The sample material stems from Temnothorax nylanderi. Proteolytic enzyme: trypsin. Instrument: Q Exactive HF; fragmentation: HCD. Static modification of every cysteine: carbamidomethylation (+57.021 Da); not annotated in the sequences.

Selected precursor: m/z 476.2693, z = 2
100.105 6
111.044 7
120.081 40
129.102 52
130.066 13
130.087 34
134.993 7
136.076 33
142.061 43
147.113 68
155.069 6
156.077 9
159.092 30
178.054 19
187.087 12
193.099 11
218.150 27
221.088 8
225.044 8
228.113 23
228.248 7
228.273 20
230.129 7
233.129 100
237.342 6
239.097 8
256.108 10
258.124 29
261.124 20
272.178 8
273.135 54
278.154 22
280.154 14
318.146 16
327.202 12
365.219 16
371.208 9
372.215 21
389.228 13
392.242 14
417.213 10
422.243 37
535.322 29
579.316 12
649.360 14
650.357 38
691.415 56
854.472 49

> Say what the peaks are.
233.129 a(2), 147.113 y(1), 691.415 y(7), 129.102 y(1)-H2O, 854.472 y(8), 120.081 imm(F), 422.243 y(4), 130.087 y(1)-NH3, 136.076 imm(Y), 535.322 y(5), 218.150 y(2), 261.124 b(2), 318.146 b(3), 365.219 y(3), 327.202 GVIG internal, 417.213 b(4)

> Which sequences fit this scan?
PYGVIGFAK - very high

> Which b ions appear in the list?
b2, b3 and b4.

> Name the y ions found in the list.
y1, y2, y3, y4, y5, y7 and y8.